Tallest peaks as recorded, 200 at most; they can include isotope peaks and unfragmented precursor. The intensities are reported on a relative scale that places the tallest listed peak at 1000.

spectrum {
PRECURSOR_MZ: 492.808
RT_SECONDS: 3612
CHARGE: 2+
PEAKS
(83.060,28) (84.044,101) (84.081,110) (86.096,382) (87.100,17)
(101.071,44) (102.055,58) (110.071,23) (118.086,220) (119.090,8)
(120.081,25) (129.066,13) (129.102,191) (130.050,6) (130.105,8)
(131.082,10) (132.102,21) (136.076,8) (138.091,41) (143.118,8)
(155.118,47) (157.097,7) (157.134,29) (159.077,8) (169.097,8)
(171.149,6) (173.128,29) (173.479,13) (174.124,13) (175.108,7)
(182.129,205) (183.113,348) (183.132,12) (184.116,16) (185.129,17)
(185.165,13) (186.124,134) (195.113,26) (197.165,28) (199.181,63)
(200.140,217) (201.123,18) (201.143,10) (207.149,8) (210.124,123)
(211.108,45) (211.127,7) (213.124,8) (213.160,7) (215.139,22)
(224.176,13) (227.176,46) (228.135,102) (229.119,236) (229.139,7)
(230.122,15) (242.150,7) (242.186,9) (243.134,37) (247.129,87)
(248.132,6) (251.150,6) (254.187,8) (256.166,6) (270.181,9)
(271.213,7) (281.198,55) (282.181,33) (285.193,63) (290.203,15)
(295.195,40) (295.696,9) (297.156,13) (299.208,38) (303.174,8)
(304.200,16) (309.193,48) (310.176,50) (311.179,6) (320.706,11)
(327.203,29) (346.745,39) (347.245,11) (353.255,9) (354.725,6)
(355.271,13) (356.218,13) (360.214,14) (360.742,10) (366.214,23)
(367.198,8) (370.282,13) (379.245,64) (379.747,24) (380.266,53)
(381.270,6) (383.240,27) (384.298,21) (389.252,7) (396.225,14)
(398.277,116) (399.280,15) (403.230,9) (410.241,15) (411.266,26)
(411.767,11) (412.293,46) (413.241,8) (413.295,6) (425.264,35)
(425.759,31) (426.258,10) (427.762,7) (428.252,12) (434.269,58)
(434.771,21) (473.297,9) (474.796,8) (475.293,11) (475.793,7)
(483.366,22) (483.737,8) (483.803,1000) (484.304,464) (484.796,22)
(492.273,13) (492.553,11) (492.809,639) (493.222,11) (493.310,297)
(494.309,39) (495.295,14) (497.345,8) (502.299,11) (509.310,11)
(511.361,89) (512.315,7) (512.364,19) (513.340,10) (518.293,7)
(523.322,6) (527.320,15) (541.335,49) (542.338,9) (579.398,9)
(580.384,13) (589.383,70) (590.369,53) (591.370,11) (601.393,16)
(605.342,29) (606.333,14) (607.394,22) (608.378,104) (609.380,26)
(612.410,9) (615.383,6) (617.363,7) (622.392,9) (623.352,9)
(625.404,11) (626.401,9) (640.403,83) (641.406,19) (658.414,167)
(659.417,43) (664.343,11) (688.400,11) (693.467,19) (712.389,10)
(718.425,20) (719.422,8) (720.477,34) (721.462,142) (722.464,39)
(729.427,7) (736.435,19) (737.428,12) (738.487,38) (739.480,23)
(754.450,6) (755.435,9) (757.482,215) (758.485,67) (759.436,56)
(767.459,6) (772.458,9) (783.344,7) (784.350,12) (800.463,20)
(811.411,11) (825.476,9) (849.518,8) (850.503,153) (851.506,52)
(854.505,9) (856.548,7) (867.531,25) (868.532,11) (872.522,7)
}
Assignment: QVVGKLIEV
ID confidence: confident
Runners-up: none in contention
Modifications: none
Molecular formula: C45H81N11O13
Intensity explained: 73%
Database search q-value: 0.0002
From protein: DNA topoisomerase 2-beta (TOP2B, Q02880)
Residues: 353-361
Taxon: Homo sapiens
Residues whose order the peaks leave open: none
Explained peaks: 84.044 (imm. E-H2O), 84.081 (imm. K-NH3), 86.096 (imm. L/I), 87.100 (imm. L/I iso1), 101.071 (a1), 102.055 (imm. E), 118.086 (y1), 119.090 (y1 iso1), 129.102 (internal-VG-CO), 130.105 (internal-VG-CO iso1), 157.097 (internal-VG), 186.124 (internal-GK), 199.181 (internal-LI-CO), 200.140 (a2), 201.143 (a2 iso1), 210.124 (b2-H2O), 211.108 (b2-NH3), 211.127 (b2-H2O iso1), 215.139 (internal-IE-CO), 227.176 (internal-LI), 228.135 (b2), 229.119 (y2-H2O), 229.139 (b2 iso1), 230.122 (y2-H2O iso1), 242.186 (internal-KL), 243.134 (internal-IE), 247.129 (y2), 248.132 (y2 iso1), 256.166 (internal-VVG), 285.193 (internal-VGK), 299.208 (a3), 304.200 (b6-H2O++), 309.193 (b3-H2O), 310.176 (b3-NH3), 311.179 (b3-NH3 iso1), 320.706 (y6-H2O++), 327.203 (b3), 355.271 (internal-KLI), 356.218 (internal-LIE), 360.214 (y3), 360.742 (b7-H2O++), 366.214 (b4-H2O), 367.198 (b4-NH3), 379.245 (y7++), 379.747 (y7++ iso1), 398.277 (internal-VGKL), 399.280 (internal-VGKL iso1), 412.293 (internal-GKLI), 413.295 (internal-GKLI iso1), 425.264 (b8-H2O++), 425.759 (b8-NH3++), 426.258 (b8-NH3++ iso1), 434.269 (b8++), 434.771 (b8++ iso1), 473.297 (y4), 483.803 (prec-H2O++), 484.304 (prec-H2O++ iso1), 492.809 (prec++), 493.310 (prec++ iso1), 495.295 (b5-NH3), 512.315 (b5), 601.393 (y5), 607.394 (b6-H2O), 608.378 (b6-NH3), 609.380 (b6-NH3 iso1), 625.404 (b6), 640.403 (y6-H2O), 641.406 (y6-H2O iso1), 658.414 (y6), 659.417 (y6 iso1), 720.477 (b7-H2O), 721.462 (b7-NH3), 722.464 (b7-NH3 iso1), 738.487 (b7), 757.482 (y7), 758.485 (y7 iso1), 849.518 (b8-H2O), 850.503 (b8-NH3), 851.506 (b8-NH3 iso1), 856.548 (y8), 867.531 (b8), 868.532 (b8 iso1)

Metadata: The material is from Homo sapiens. The sample: run type: fraction series; strain: SK-N-MC expressing HLA-A*02:01; material: cells; health: Ewing sarcoma; treatment: interferon gamma; dose: 100 IU/mL; time: 24 h; extract: HLA class I peptides (bb7.2 immunoprecipitation); fraction: 1. Protease treatment was omitted before the peptides were measured. The peptide ions were fragmented by HCD; the mass spectrometer was Orbitrap Fusion.